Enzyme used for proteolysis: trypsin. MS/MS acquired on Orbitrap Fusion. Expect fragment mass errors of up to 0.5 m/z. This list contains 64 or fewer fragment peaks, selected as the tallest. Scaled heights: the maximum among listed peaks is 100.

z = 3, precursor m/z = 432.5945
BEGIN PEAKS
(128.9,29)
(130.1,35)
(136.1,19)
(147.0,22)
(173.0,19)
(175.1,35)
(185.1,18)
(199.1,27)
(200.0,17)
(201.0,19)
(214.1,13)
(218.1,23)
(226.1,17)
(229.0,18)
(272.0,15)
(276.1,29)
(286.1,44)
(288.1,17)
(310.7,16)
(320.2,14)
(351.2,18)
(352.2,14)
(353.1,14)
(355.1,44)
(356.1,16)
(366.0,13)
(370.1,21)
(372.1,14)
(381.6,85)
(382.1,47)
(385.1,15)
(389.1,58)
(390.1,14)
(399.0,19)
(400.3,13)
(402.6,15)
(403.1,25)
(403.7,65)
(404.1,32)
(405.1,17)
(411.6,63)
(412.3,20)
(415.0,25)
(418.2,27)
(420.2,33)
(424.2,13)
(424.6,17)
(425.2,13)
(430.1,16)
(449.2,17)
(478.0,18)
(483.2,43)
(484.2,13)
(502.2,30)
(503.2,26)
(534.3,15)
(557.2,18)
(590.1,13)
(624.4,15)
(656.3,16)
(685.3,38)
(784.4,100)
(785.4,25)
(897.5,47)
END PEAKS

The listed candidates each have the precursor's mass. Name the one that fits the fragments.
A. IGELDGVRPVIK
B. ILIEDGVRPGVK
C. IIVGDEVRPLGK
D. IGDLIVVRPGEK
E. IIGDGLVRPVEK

D, namely IGDLIVVRPGEK.

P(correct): 0.99
Labelled peaks:
- y1, 147.0
- y2, 276.1
- y4, 430.1
- y6, 685.3
- y7, 784.4
- y8, 897.5
- y8++, 449.2
- b3, 286.1
- y7 13C, 785.4